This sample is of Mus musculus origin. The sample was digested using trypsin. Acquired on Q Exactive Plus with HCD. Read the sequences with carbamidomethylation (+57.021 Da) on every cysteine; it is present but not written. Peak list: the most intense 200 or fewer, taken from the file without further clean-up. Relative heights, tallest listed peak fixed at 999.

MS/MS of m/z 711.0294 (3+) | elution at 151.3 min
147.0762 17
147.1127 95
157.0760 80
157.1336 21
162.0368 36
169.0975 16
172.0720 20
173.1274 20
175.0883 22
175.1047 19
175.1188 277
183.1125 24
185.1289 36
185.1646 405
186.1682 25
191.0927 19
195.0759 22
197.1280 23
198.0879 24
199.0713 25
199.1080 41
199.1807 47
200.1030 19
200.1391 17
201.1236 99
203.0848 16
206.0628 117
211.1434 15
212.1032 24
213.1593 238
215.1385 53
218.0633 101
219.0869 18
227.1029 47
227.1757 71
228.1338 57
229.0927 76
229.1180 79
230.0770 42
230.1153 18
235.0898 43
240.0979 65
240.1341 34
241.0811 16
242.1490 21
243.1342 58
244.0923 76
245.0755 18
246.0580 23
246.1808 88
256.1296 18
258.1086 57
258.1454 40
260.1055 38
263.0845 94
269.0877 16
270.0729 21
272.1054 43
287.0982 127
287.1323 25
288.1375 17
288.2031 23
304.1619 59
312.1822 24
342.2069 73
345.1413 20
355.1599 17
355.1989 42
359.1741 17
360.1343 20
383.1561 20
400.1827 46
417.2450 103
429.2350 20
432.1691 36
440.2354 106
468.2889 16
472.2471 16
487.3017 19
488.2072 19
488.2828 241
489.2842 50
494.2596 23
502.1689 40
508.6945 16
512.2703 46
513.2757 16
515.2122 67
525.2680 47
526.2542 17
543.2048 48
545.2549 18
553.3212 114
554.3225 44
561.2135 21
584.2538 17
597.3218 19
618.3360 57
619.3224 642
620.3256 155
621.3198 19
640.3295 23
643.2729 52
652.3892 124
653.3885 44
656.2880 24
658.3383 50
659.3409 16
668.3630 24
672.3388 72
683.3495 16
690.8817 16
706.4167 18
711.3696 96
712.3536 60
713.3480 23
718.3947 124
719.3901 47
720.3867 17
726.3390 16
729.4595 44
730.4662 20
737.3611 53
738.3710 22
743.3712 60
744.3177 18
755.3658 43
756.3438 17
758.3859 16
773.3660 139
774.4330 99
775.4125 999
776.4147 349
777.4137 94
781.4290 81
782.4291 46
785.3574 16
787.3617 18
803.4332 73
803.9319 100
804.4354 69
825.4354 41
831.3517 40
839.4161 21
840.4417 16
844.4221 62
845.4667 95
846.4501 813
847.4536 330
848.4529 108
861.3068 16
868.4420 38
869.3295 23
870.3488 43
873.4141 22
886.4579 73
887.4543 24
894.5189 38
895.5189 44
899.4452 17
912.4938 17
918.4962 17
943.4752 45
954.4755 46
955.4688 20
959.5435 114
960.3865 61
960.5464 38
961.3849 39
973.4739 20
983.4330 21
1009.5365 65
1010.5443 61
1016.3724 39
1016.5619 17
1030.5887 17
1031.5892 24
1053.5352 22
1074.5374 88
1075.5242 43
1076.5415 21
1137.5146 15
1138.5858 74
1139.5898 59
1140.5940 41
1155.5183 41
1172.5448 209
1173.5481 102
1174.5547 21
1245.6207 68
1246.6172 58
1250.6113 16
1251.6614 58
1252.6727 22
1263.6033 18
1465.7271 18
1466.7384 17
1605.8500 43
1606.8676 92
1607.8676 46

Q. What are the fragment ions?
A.
175.1188	y1
304.1619	y2
417.2450	y3
488.2828	y4
619.3224	y5
718.3947	y6
775.4125	y7
846.4501	y8
959.5435	y9
1245.6207	y12
213.1593	b2
342.2069	b3
429.2350	b4
658.3383	b6
773.3660	b7
886.4579	b8
943.4752	b9
1172.5448	b11
287.1323	y2-17
758.3859	y7-17
512.2703	b5-18
640.3295	b6-18
755.3658	b7-18
756.3438	b7-17
868.4420	b8-18
1155.5183	b11-17
185.1646	a2
157.1336	internal LA-28
172.0720	internal GN
175.0883	internal MA-28
185.1289	internal LA
201.1236	internal DL-28
203.0848	internal MA
212.1032	internal TQ-18
215.1385	internal IE-28
228.1338	internal AGV
229.1180	internal DL
230.0770	internal ND
230.1153	internal TQ
242.1490	internal LAG
243.1342	internal IE
244.0923	internal QD
287.0982	internal GND
288.1375	internal GVM
345.1413	internal TQD
359.1741	internal AGVM
400.1827	internal DLGN
432.1691	internal STQD
186.1682	a2 13C
489.2842	y4 13C
513.2757	b5-18 13C
620.3256	y5 13C
659.3409	b6 13C
776.4147	y7 13C
777.4137	y7 13C2
847.4536	y8 13C
848.4529	y8 13C2
887.4543	b8 13C
960.5464	y9 13C
1173.5481	b11 13C
1174.5547	b11 13C2
1246.6172	y12 13C

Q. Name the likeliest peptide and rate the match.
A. VIESTQDLGNDLAGVMALQ[Deamidated]R 0.99

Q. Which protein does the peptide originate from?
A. Spectrin beta chain, non-erythrocytic 1 (Sptbn1, Q62261), residues 977 to 996.